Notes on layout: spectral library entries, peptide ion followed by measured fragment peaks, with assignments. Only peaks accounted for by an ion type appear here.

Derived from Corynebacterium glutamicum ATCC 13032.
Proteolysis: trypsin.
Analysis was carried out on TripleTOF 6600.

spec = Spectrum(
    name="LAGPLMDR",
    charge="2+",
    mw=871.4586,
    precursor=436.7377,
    productMz=np.array([759.385, 688.342, 631.332, 614.308, 534.269, 517.245, 421.191, 404.154, 316.170, 290.148, 273.121, 268.168, 185.132, 175.120, 157.135, 155.081, 127.088, 112.089]),
    I=np.array([535, 709, 278, 75, 629, 91, 360, 91, 57, 139, 178, 156, 256, 999, 458, 436, 380, 122]),
    label=["y7", "y6", "y5", "y5-NH3", "y4", "y4-NH3", "y3", "y3-NH3", "y5^2", "y2", "y2-NH3", "internal-GPL", "b2", "y1", "a2", "internal-GP", "internal-GP-CO", "R-NH3 immonium"]
)
Probability: 99%